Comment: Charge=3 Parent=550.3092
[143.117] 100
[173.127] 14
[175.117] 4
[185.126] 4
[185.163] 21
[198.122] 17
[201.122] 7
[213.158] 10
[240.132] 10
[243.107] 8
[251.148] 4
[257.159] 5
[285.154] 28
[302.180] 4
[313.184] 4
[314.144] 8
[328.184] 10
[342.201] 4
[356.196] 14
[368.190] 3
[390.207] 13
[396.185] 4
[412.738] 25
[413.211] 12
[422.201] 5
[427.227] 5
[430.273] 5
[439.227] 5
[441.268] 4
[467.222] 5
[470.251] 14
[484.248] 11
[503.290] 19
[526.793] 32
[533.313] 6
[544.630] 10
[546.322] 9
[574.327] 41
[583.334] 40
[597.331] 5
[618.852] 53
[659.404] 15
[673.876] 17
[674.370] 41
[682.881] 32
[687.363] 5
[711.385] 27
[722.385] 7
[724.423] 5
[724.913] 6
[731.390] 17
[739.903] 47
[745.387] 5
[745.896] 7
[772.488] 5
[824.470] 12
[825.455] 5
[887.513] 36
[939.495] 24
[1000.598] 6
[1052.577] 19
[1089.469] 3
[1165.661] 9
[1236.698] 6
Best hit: (cam)-LNQALLDLHALGSAR
ID confidence: 50%
Neutral mass: 1647.906 Da
Fragment annotation:
143.117 → a1
175.117 → y1
185.126 → internal-AL
243.107 → internal-NQ
251.148 → internal-LH
257.159 → a2
285.154 → b2
313.184 → internal-QAL
314.144 → internal-NQA
342.201 → internal-LLD
356.196 → y7++
390.207 → y4
396.185 → b3-NH3
412.738 → y8++
413.211 → b3
427.227 → internal-NQAL
467.222 → b4-NH3
470.251 → y9++
484.248 → b4
503.290 → y5
526.793 → y10++
544.630 → parent-NH3+++
574.327 → y6
583.334 → y11++
597.331 → b5
618.852 → y12++
673.876 → y13-H2O++
674.370 → y13-NH3++
682.881 → y13++
711.385 → y7
731.390 → y14-NH3++
739.903 → y14++
824.470 → y8
939.495 → y9
1052.577 → y10
1165.661 → y11
1236.698 → y12

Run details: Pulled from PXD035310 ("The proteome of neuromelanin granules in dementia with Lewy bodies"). The biological material was derived from Homo sapiens. For digestion, trypsin was used. The instrument was Orbitrap Fusion Lumos, and the fragmentation method was HCD.